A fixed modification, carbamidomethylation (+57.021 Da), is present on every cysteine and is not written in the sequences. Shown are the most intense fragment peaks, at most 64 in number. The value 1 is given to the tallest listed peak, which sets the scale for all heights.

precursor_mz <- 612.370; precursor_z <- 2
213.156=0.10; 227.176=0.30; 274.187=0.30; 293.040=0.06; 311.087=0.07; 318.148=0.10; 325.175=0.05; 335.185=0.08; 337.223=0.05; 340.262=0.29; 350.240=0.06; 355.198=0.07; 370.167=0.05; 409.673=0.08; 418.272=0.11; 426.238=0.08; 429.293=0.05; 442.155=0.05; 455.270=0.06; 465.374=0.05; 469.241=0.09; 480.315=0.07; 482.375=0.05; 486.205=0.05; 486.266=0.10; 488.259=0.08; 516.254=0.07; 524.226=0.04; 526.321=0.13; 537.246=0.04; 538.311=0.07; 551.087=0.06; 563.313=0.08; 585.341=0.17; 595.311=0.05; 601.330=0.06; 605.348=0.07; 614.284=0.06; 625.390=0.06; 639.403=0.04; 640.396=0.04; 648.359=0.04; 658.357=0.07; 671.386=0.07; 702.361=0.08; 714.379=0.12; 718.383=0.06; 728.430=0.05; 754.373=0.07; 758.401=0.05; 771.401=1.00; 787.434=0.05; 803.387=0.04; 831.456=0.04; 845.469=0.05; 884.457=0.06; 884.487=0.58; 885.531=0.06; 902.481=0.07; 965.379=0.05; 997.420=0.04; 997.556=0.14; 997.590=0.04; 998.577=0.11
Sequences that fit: {"ILILGEVPDVR": "secure"}
PTMs: none | Elemental formula: C56H98N14O16 | Calculated mass: 1222.7285 Da | Matched intensity: 49% | Bonds covered: 7 of 10 | Protein's organism: Brucella abortus | Order taken from the database: P8-D9, V10-R11
Assignments:
771.401,y7
884.487,y8
274.187,y2
227.176,b2
340.262,b3
585.341,y5
997.556,y9
714.379,y6
486.266,y4
469.241,y4-NH3
754.373,y7-NH3
639.403,b6

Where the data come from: Material from Brucella abortus was analysed. The digesting enzyme was trypsin. Instrument for these spectra: timsTOF Pro.